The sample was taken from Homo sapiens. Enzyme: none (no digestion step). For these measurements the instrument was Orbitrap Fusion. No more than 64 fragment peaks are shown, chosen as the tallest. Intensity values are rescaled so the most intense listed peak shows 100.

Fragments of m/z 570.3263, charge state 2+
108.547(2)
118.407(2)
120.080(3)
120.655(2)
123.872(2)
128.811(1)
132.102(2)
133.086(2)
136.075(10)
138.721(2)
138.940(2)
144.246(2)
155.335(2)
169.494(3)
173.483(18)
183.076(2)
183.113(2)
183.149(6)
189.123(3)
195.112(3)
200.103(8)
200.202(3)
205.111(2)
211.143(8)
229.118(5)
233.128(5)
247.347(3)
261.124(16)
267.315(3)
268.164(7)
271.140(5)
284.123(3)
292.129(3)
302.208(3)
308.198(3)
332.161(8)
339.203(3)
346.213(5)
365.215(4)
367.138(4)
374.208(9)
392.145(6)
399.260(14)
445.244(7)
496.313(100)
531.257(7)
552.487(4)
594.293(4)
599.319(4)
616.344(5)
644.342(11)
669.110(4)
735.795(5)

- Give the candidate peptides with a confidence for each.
  AQAPYIPPLGL
Estimated probability: 0.99

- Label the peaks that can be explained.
  496.313 (y5), 261.124 (PY internal), 399.260 (y4), 644.342 (b6), 136.075 (imm Y), 374.208 (PYI internal), 332.161 (APY internal), 200.103 (b2), 211.143 (IP internal), 268.164 (PLG internal), 531.257 (b5), 445.244 (APYI internal), 183.149 (IP-CO internal), 233.128 (PY-CO internal), 271.140 (b3), 616.344 (a6), 365.215 (PPLG internal), 302.208 (y3), 308.198 (IPP internal), 189.123 (y2), 195.112 (PP internal), 183.076 (b2-NH3), 132.102 (y1)

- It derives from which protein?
  Uncharacterized protein C15orf39 (C15orf39, Q6ZRI6), residues 330 to 340.

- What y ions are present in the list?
  y1, y2, y3, y4 and y5.

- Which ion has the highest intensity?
  The peak at m/z 496.313 is the ion y5, which here means the last 5 residues (PPLGL), charge 1+.

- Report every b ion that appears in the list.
  b2, b3, b5 and b6.